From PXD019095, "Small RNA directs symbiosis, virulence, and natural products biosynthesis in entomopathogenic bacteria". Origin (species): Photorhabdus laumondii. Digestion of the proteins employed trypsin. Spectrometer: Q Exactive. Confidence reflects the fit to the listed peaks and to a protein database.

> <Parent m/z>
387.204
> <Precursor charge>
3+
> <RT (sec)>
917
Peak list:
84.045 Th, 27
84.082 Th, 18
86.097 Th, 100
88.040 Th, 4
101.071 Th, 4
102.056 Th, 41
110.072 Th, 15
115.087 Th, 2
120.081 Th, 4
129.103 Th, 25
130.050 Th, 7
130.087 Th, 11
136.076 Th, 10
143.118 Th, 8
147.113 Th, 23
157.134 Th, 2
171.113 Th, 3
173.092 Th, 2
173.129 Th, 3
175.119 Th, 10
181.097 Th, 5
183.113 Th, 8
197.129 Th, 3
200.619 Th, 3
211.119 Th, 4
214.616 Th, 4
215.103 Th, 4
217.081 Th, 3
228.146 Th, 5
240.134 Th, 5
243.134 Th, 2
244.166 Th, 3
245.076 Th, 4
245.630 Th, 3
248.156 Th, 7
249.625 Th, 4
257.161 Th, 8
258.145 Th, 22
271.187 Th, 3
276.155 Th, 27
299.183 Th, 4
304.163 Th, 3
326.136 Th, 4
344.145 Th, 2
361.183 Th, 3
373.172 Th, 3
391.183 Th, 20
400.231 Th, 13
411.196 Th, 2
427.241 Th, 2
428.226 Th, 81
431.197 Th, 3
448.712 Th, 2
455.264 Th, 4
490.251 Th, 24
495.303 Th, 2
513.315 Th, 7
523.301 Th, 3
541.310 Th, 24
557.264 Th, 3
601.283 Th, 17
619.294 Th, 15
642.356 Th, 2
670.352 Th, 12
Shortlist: {"ARAEIEVDEK": "confident, 99%"}
Mods: none; Calculated monoisotopic mass: 1158.5881 Da; Matched intensity: 80%; Bond coverage: 8 of 9; Taxon: Photorhabdus laumondii; Precursor neutral mass: 1158.590 Da; Order taken from the database: A1-R2
Fragment assignments: 147.113 (y1 +K), 276.155 (y2 +E), 391.183 (y3 +D), 490.251 (y4 +V), 245.630 (y4++), 619.294 (y5 +E), 228.146 (b2 +AR), 299.183 (b3 +A), 428.226 (b4 +E), 214.616 (b4++), 541.310 (b5 +I), 670.352 (b6 +E), 129.103 (y1-H2O), 130.087 (y1-NH3), 258.145 (y2-H2O), 373.172 (y3-H2O), 601.283 (y5-H2O), 211.119 (b2-NH3), 411.196 (b4-NH3), 523.301 (b5-H2O), 271.187 (a3), 400.231 (a4), 513.315 (a5), 642.356 (a6), 215.103 (int. VD), 217.081 (int. DE-CO), 243.134 (int. EI), 245.076 (int. DE), 326.136 (int. EVD-H2O), 344.145 (int. EVD), 84.045 (immonium E-H2O), 84.082 (immonium K-NH3), 86.097 (immonium L/I), 88.040 (immonium D), 102.056 (immonium E)